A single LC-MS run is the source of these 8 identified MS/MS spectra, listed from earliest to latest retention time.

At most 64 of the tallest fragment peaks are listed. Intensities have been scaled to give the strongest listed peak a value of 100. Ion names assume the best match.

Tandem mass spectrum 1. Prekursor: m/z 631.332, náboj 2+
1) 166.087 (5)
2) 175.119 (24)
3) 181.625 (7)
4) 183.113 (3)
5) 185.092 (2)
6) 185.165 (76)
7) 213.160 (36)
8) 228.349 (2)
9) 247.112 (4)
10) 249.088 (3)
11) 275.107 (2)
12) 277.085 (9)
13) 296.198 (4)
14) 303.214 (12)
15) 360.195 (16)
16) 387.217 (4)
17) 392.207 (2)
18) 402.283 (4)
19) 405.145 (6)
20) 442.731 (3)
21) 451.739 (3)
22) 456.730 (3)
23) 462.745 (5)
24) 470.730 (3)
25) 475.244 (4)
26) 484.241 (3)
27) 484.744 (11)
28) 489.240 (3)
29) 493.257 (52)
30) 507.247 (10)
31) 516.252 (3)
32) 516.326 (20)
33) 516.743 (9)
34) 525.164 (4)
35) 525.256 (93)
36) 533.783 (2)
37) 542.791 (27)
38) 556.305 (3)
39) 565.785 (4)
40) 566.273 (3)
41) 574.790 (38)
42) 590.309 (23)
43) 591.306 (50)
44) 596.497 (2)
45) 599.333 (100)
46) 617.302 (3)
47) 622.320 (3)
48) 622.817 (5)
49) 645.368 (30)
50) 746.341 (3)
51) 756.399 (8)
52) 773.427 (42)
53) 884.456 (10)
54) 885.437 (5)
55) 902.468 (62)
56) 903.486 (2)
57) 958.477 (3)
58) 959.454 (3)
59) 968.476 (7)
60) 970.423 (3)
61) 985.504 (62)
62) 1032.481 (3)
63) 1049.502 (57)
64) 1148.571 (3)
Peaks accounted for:
y1 +R: 175.12
y2 +K: 303.21
y3 +V: 402.28
y4 +N: 516.33
y5 +E: 645.37
y6 +Q: 773.43
y6²⁺: 387.22
y7 +E: 902.47
y7²⁺: 451.74
y8 +M(+15.99): 1049.50
y8²⁺: 525.26
y9 +V: 1148.57
y9²⁺: 574.79
b2 +LV: 213.16
b3 +M(+15.99): 360.20
b4 +E: 489.24
b5 +Q: 617.30
b6 +E: 746.34
b8 +NV: 959.45
y6-NH3: 756.40
y7-H2O: 884.46
y7-NH3: 885.44
y7-H2O²⁺: 442.73
y8-CH4SO: 985.50
y8-NH3: 1032.48
y8-CH4SO²⁺: 493.26
y8-H2O²⁺: 516.25
y8-NH3²⁺: 516.74
y9-CH4SO²⁺: 542.79
y9-H2O²⁺: 565.79
y9-NH3²⁺: 566.27
b3-CH4SO: 296.20
a2: 185.17
p-CH4SO²⁺: 599.33
p-NH3²⁺: 622.82
internal VM(+15.99): 247.11
internal M(+15.99)E-CO: 249.09
internal M(+15.99)E: 277.09
internal M(+15.99)EQ: 405.15
Leading candidate: LVM(+15.99)EQENVKR
Assignment confidence: confident
Calculated monoisotopic mass: 1260.6496 Da
Cleavages seen: 9 of 9

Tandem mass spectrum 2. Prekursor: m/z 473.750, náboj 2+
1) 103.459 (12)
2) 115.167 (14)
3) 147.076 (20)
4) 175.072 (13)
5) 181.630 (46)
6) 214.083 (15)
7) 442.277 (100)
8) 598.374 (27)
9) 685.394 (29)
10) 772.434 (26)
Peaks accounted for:
y4: 442.28
y6 +GV: 598.37
y7 +S: 685.39
y8 +S: 772.43
b2 +SS: 175.07
a2: 147.08
Leading candidate: SSSSGVPVAR
Assignment confidence: fairly confident
Calculated monoisotopic mass: 945.4880 Da
Cleavages seen: 4 of 9

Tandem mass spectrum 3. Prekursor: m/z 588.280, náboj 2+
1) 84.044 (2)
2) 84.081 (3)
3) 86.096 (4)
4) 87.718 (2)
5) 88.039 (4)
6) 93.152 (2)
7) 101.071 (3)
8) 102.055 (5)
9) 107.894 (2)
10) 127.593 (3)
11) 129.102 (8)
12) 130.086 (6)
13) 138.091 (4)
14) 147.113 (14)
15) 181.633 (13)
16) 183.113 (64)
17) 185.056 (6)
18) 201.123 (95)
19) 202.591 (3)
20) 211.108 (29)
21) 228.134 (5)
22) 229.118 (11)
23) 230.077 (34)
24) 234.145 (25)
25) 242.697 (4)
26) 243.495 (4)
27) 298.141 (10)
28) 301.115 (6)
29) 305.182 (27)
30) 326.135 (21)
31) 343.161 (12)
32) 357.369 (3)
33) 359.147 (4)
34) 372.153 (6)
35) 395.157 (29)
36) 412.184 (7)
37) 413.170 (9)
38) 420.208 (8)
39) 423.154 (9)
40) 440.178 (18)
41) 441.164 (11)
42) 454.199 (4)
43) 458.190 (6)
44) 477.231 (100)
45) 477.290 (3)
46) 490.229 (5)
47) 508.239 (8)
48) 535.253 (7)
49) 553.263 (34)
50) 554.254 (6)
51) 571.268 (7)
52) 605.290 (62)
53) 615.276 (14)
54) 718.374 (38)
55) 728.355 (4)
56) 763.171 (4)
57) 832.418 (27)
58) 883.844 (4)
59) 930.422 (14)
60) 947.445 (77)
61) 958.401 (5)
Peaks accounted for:
y1 +K: 147.11
y2 +S: 234.15
y3 +A: 305.18
y4 +D: 420.21
y5 +G: 477.23
y6 +Q: 605.29
y7 +L: 718.37
y8 +N: 832.42
y9 +D: 947.45
b2 +EV: 229.12
b4 +DN: 458.19
b5 +L: 571.27
y1-H2O: 129.10
y1-NH3: 130.09
y9-NH3: 930.42
b2-H2O: 211.11
b3-H2O: 326.14
b4-H2O: 440.18
b4-NH3: 441.16
b5-H2O: 553.26
a1: 102.06
a2: 201.12
internal NL: 228.13
internal DN: 230.08
internal QGD: 301.12
internal DNL: 343.16
internal QGDA: 372.15
imm. E-H2O: 84.04
imm. K-NH3: 84.08
imm. L/I: 86.10
imm. D: 88.04
imm. Q: 101.07
Leading candidate: EVDNLQGDASK
Assignment confidence: confident
Calculated monoisotopic mass: 1174.5466 Da
Cleavages seen: 9 of 10
Species: Arabidopsis thaliana

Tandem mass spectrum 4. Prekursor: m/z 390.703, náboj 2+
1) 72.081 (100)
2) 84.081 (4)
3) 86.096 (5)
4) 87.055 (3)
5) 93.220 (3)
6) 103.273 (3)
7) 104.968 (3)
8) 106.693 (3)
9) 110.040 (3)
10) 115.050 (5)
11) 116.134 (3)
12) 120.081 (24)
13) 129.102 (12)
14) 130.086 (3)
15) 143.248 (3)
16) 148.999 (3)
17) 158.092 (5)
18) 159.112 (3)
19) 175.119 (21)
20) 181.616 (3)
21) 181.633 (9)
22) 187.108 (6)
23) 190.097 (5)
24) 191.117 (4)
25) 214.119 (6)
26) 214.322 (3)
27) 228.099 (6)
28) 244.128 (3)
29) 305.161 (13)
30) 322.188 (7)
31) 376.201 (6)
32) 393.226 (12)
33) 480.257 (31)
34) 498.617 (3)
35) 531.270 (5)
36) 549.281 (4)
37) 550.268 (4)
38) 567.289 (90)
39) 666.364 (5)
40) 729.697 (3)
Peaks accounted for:
y1 +R: 175.12
y2 +F: 322.19
y3 +A: 393.23
y4 +S: 480.26
y5 +S: 567.29
y6 +V: 666.36
b2 +GG: 115.05
b3 +V: 214.12
y1-NH3: 158.09
y2-NH3: 305.16
y3-NH3: 376.20
y5-H2O: 549.28
y5-NH3: 550.27
a2: 87.06
internal VS-CO: 159.11
internal VS: 187.11
internal GVS: 244.13
imm. V: 72.08
imm. F: 120.08
Leading candidate: GGVSSAFR
Assignment confidence: confident
Calculated monoisotopic mass: 779.3926 Da
Cleavages seen: 6 of 7

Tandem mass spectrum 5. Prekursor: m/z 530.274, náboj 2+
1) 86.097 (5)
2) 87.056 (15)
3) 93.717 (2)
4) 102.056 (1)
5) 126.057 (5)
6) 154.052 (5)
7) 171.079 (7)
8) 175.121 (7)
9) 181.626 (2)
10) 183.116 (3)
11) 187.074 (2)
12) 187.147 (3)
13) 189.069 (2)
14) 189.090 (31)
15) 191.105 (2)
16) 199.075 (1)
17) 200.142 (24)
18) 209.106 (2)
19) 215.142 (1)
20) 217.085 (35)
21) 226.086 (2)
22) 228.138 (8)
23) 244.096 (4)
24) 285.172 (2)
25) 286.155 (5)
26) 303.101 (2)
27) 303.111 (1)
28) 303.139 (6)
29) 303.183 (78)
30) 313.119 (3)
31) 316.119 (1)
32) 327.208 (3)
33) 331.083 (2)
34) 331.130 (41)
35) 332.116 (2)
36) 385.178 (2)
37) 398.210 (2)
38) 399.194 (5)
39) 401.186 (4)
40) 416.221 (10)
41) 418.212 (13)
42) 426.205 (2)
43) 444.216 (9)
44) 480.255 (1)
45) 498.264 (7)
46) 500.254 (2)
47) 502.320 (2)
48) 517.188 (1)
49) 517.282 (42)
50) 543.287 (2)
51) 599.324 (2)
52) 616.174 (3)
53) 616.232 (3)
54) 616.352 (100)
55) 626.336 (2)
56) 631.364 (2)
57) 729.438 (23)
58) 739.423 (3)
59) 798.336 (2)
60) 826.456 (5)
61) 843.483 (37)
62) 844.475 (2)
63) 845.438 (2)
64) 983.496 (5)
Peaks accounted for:
y1 +R: 175.12
y2 +Q: 303.18
y3 +D: 418.21
y4 +V: 517.28
y5 +V: 616.35
y6 +I: 729.44
y7 +N: 843.48
b2 +SE: 217.09
b3 +N: 331.13
b4 +I: 444.22
b5 +V: 543.29
y2-H2O: 285.17
y2-NH3: 286.16
y3-NH3: 401.19
y4-NH3: 500.25
y5-NH3: 599.32
y7-NH3: 826.46
b2-H2O: 199.08
b3-H2O: 313.12
b4-H2O: 426.21
a2: 189.09
a3: 303.14
a4: 416.22
internal NI-CO: 200.14
internal EN-H2O: 226.09
internal NI: 228.14
internal EN: 244.10
internal NIV: 327.21
imm. L/I: 86.10
imm. N: 87.06
imm. E: 102.06
Leading candidate: SENIVVDQR
Assignment confidence: confident
Calculated monoisotopic mass: 1058.5356 Da
Cleavages seen: 7 of 8
Species: Arabidopsis thaliana

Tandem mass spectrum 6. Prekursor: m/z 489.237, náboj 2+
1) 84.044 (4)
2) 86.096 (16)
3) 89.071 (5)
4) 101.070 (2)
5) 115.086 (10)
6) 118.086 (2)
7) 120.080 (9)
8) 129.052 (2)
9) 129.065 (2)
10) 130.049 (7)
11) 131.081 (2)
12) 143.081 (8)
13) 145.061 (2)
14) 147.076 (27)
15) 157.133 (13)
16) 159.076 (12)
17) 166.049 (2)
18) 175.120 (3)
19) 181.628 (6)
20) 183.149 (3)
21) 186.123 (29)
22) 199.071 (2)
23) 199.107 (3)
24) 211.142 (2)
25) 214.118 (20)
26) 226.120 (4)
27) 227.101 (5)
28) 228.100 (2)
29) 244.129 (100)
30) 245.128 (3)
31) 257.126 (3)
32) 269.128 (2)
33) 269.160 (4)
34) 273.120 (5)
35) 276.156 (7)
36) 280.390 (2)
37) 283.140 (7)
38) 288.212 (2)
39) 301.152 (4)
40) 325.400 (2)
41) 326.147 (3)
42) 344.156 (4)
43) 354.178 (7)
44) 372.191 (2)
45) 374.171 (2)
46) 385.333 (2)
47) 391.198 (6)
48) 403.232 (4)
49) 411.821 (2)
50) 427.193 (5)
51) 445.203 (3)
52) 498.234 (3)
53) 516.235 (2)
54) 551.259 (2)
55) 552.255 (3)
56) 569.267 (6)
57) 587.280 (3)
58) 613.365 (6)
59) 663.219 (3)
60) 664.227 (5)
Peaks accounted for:
y1 +Q: 147.08
y3 +FP: 391.20
b2 +AA: 143.08
b3 +T: 244.13
b6 +SGQ: 516.24
b7 +A: 587.28
y1-H2O: 129.07
y1-NH3: 130.05
y2-NH3: 227.10
y3-NH3: 374.17
y4-NH3: 445.20
b3-H2O: 226.12
b6-H2O: 498.23
b7-H2O: 569.27
a2: 115.09
internal SG: 145.06
internal FP: 245.13
internal GQA: 257.13
internal SGQ: 273.12
internal SGQA: 344.16
imm. Q-NH3: 84.04
imm. Q: 101.07
imm. F: 120.08
Leading candidate: AATSGQAFPQ
Assignment confidence: fairly confident
Calculated monoisotopic mass: 976.4614 Da
Cleavages seen: 5 of 9

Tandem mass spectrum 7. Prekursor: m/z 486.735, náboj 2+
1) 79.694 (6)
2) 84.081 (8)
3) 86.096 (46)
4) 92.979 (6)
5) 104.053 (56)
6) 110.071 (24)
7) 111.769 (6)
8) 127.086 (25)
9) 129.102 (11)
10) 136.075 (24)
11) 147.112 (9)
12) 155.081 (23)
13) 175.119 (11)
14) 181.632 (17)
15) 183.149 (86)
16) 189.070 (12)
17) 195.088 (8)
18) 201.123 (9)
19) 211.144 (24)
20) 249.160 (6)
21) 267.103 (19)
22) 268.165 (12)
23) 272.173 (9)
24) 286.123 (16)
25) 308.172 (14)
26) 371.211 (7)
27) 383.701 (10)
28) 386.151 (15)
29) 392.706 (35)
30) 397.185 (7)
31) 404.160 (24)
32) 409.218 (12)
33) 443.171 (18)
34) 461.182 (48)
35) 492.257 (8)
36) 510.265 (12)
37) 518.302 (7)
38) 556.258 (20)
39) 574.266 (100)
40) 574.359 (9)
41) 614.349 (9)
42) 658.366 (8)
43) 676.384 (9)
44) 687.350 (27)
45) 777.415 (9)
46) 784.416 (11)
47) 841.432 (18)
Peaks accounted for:
y2 +TM(+15.99): 267.10
y3 +H: 404.16
y4 +G: 461.18
y5 +L: 574.27
y6 +I: 687.35
y7 +P: 784.42
y7²⁺: 392.71
y8 +G: 841.43
b2 +MG: 189.07
b3 +P: 286.12
y3-H2O: 386.15
y4-CH4SO: 397.19
y4-H2O: 443.17
y5-CH4SO: 510.27
y5-H2O: 556.26
y7-H2O²⁺: 383.70
internal GP-CO: 127.09
internal GP: 155.08
internal PI-CO: 183.15
internal GH: 195.09
internal PI: 211.14
internal GPI: 268.17
internal LGH: 308.17
internal LGHT: 409.22
imm. L/I: 86.10
imm. M: 104.05
imm. H: 110.07
Leading candidate: MGPILGHTM(+15.99)
Assignment confidence: confident
Calculated monoisotopic mass: 971.4569 Da
Cleavages seen: 7 of 8
Species: Arabidopsis thaliana

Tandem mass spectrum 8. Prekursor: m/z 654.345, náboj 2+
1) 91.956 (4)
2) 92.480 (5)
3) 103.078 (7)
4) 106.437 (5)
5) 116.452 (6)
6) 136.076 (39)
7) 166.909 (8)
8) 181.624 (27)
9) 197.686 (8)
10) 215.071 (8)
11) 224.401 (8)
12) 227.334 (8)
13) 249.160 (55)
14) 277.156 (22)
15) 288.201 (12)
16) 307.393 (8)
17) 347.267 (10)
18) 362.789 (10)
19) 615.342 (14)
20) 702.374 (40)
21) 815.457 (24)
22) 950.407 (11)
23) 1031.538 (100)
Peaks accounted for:
y2 +IR: 288.20
y5 +PTE: 615.34
y6 +S: 702.37
y7 +I: 815.46
y9 +SE: 1031.54
b2 +YI: 277.16
a2: 249.16
imm. Y: 136.08
Leading candidate: YISEISPTEIR
Assignment confidence: confident
Calculated monoisotopic mass: 1306.6769 Da
Cleavages seen: 5 of 10

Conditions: Organism of origin: Arabidopsis thaliana. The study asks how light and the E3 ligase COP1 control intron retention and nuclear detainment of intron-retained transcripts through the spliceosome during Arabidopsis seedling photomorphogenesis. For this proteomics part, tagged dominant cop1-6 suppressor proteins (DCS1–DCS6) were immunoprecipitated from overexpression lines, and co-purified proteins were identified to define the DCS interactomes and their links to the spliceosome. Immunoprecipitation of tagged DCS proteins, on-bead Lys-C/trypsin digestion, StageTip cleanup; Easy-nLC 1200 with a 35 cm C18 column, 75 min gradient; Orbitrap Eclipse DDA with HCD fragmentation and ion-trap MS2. enzyme=trypsin. Tandem mass spectra were obtained by HCD.